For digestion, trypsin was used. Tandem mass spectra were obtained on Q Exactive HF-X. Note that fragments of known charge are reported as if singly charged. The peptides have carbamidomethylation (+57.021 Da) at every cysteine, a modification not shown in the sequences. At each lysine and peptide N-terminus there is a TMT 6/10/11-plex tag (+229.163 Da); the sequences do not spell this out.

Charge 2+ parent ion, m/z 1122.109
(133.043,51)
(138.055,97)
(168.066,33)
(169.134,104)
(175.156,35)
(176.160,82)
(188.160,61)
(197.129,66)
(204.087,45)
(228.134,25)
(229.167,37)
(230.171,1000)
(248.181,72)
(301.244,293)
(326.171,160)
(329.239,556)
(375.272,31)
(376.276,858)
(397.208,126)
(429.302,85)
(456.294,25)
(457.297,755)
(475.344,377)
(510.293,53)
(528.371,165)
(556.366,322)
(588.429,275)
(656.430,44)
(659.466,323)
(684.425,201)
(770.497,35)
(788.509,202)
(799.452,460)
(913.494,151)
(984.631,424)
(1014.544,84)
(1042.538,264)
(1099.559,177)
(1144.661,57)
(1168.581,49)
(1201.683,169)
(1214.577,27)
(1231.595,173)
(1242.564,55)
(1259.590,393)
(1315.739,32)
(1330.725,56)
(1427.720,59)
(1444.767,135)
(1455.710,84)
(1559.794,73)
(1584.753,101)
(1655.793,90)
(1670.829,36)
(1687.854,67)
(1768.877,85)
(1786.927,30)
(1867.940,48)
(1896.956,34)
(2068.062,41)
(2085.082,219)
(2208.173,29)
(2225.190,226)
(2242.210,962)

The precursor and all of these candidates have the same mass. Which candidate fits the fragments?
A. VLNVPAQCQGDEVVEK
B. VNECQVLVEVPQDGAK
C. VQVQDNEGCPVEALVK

Option C. Ion types: b and y; matched: 5 for A, 3 for B and 27 for C.

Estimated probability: 99%
Ions assigned:
376.276: y1
475.344: y2
588.429: y3
659.466: y4
788.509: y5
984.631: y7
1144.661: y8
1201.683: y9
1330.725: y10
1444.767: y11
1559.794: y12
1687.854: y13
1786.927: y14
329.239: b1
457.297: b2
556.366: b3
684.425: b4
799.452: b5
913.494: b6
1042.538: b7
1099.559: b8
1259.590: b9
1455.710: b11
1584.753: b12
1655.793: b13
1768.877: b14
1867.940: b15
770.497: y5-H2O
1670.829: y13-NH3
1896.956: y15-H2O
1242.564: b9-NH3
301.244: a1
429.302: a2
528.371: a3
656.430: a4
1014.544: a7
1231.595: a9
1427.720: a11
169.134: int. PV-CO
197.129: int. PV
228.134: int. QV
326.171: int. PVE
397.208: int. PVEA
510.293: int. PVEAL
133.043: imm(C(cam))
230.171: intact tag